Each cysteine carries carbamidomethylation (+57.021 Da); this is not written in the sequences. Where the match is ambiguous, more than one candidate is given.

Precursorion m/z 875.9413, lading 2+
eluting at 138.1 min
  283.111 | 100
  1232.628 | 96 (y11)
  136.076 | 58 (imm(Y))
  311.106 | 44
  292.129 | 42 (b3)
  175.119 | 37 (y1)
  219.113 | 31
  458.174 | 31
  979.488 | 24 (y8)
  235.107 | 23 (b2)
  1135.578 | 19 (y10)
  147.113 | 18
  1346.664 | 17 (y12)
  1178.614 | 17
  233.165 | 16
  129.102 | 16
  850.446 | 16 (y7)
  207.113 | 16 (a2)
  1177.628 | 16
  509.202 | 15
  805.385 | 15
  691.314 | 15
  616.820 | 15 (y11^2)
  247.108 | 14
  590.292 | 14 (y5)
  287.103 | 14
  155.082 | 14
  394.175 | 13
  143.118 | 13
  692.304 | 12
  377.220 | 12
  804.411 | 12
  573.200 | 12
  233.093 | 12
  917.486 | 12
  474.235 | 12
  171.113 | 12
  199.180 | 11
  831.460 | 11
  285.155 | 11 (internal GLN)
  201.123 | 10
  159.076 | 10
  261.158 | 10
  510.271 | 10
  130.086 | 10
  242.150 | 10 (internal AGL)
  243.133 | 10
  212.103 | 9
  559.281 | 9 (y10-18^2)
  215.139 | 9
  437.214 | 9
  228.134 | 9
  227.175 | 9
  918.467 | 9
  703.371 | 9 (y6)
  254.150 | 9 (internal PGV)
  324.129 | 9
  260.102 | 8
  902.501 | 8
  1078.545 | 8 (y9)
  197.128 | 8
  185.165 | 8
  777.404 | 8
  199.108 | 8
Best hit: YAGLNPGVEFISNVDR (confident)
Elemental formula: C78H119N21O25; Calculated monoisotopic mass: 1749.8686 Da; Precursor mass error: -0.3 ppm; Share of listed intensity explained: 38%; Backbone bonds with an ion: 11 of 15; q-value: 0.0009

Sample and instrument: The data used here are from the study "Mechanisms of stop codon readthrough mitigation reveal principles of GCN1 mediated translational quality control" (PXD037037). Species in the dataset: Caenorhabditis elegans and Homo sapiens. The proteins were cleaved with trypsin. Instrument and fragmentation method: Q Exactive HF, HCD.